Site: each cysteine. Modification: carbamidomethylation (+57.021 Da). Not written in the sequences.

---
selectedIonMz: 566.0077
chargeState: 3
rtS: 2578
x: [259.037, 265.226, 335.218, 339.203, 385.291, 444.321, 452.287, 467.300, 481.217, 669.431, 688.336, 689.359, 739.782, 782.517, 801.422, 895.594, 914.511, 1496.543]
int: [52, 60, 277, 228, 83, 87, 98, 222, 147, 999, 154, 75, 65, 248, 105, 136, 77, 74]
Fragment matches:
444.321,y4
669.431,y6 +PQ
335.218,y6++
782.517,y7 +L
895.594,y8 +L
688.336,b6
801.422,b7 +L
914.511,b8 +L
339.203,internal LPQ
452.287,internal LLPQ
Ranking:
1. VMTIQDLLLPQILAK	90%
Mods: none
Monoisotopic mass: 1695.0005 Da
Residues whose order the peaks leave open: V1-D6, P10-Q11, I12-K15

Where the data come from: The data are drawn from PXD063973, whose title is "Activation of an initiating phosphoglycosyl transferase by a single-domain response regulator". This sample is of Myxococcus xanthus DK 1622 origin. Experimental condition: strain: DK1622 background; material: cells. Enzyme: trypsin. Fragmentation: HCD; instrument: Orbitrap Exploris 480.